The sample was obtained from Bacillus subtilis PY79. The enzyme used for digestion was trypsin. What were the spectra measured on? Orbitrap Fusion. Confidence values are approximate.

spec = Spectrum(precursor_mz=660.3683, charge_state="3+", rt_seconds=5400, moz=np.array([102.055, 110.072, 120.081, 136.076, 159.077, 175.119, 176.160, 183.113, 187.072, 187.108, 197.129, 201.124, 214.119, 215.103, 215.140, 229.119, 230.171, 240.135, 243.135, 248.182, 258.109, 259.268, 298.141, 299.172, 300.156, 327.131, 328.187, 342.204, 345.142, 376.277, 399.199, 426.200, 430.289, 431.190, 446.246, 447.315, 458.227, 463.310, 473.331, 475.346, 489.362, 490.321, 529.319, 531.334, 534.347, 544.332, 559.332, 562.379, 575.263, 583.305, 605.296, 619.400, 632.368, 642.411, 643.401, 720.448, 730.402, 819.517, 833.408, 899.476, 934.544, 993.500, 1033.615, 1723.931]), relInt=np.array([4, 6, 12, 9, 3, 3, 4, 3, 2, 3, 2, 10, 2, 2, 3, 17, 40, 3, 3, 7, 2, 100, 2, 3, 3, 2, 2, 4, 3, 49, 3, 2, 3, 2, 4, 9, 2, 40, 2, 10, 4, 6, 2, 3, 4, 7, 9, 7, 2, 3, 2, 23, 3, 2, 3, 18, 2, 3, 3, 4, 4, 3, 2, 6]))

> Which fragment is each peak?
376.277 (y1+ +K[+229.1629]), 463.310 (y2+ +S), 562.379 (y3+ +V), 619.400 (y4+ +G), 720.448 (y5+ +T), 819.517 (y6+ +V), 934.544 (y7+ +D), 1033.615 (y8+ +V), 229.119 (b2+ +VE), 342.204 (b3+ +I), 833.408 (b8+), 201.124 (a2+), 258.109 (int. AGE), 300.156 (int. GEI), 328.187 (int. IVD), 345.142 (int. SAGE), 102.055 (immonium E), 120.081 (immonium F), 230.171 (whole tag)

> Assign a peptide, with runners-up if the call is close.
VEIFSAGEIVDVTGVSK[+229.1629]
Confidence: 99%

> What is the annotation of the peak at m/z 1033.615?
What appears at m/z 1033.615 is y8+, namely the last 8 residues (VDVTGVSK), charge 1+.

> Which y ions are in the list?
y1, y2, y3, y4, y5, y6, y7 and y8.

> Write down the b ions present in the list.
b2, b3 and b8.